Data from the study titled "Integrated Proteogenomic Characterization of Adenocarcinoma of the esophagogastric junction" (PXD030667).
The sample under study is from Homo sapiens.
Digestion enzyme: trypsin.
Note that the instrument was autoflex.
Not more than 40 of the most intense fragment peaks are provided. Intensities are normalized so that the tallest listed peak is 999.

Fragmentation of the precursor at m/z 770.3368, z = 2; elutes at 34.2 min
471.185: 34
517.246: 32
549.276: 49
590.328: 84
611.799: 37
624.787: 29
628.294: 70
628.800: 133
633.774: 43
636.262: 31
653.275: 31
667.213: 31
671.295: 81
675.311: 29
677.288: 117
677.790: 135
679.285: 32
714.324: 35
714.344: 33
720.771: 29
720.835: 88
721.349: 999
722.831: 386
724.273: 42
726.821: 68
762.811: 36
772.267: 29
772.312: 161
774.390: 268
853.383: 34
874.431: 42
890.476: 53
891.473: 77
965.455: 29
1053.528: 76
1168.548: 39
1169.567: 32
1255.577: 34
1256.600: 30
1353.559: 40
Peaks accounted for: 633.774 -> y10^2+; 1353.559 -> y11; 677.288 -> y11^2+; 726.821 -> y12^2+; 724.273 -> b7; 965.455 -> b9; 590.328 -> y5-98; 890.476 -> y8-98; 1053.528 -> y9-98; 1168.548 -> y10-98; 1255.577 -> y11-98; 628.294 -> y11-98^2+; 721.349 -> prec-98^2+; 677.790 -> y11^2+ M+1
Shortlist:
1) SVSDYDGKLS(ph)NFK, probability 99%
Mods: phosphorylation on S10
Formula: C64H99N16O26P
Theoretical neutral mass: 1538.6654 Da
Precursor error: -4.1 ppm
Explained intensity: 50%
Cleavages seen: 5 of 12
Protein: Protein disulfide-isomerase (P4HB, P07237)
Protein positions: 264-276
Precursor neutral mass: 1538.659 Da
Order not shown by the fragments: D4-G7, K8-L9, S10-K13